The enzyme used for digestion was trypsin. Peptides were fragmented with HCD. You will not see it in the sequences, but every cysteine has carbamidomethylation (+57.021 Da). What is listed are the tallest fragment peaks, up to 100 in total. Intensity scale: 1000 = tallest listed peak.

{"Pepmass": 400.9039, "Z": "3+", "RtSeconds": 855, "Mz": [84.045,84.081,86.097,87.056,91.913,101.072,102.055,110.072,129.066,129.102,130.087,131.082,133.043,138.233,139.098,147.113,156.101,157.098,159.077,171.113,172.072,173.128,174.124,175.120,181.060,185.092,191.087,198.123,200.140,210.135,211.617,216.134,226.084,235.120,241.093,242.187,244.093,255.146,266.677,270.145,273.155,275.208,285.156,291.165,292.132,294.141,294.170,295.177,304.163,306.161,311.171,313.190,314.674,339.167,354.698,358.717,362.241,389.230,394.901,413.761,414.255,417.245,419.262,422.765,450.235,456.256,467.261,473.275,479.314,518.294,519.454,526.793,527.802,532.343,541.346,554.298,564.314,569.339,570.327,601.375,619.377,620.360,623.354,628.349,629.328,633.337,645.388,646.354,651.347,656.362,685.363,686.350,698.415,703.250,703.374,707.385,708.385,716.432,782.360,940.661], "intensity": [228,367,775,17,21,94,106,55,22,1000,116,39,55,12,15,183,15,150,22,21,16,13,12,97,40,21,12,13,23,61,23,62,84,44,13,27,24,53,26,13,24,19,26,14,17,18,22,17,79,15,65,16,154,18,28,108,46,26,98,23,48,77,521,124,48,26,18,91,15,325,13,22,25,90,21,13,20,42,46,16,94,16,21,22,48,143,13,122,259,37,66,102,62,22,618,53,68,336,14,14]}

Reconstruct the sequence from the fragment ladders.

The 3+ precursor at m/z 400.9039 corresponds to a neutral mass of 1199.690 Da.

y series, C-terminal end first, starting from the mass of water plus a proton (19.018):
y1 147.113: +128.095 = K
y2 275.208: +128.095 = K
y3 362.241: +87.033 = S
y4 419.262: +57.021 = G
y5 532.343: +113.081 = L/I
y6 619.377: +87.034 = S
y7 716.432: +97.055 = P
Step from the last y ion to MH+: 484.27 = an unread stretch

Combined: [gap 484.27]PSLGSKK. These steps give only the mass of each gap. L = Leu or Ile.

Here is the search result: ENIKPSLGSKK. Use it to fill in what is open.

484.27: ENIK, 484.265 by calculation
The peptide's calculated mass is 1199.687 Da.

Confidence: almost certain, 99%
Explained peaks:
mz,ion
129.102,y1-H2O
86.097,L/I immonium
419.262,y4
84.081,K-NH3 immonium
716.432,y7
651.347,b6-H2O
84.045,E-H2O immonium
147.113,y1
422.765,y8++
130.087,y1-NH3
358.717,y7++
102.055,a1
394.901,prec-H2O+++
619.377,y6
532.343,y5
226.084,b2-H2O
698.415,y7-H2O
210.135,y4++
255.146,int. GSK-H2O
414.255,y8-NH3++
570.327,int. PSLGSK
362.241,y3
266.677,y5++
527.802,b10++
273.155,int. GSK
244.093,b2
413.761,y8-H2O++
564.314,b5-H2O
275.208,y2
467.261,b4-H2O
339.167,b3-H2O
87.056,N immonium
295.177,int. KPS-H2O
313.190,int. KPS
479.314,y9++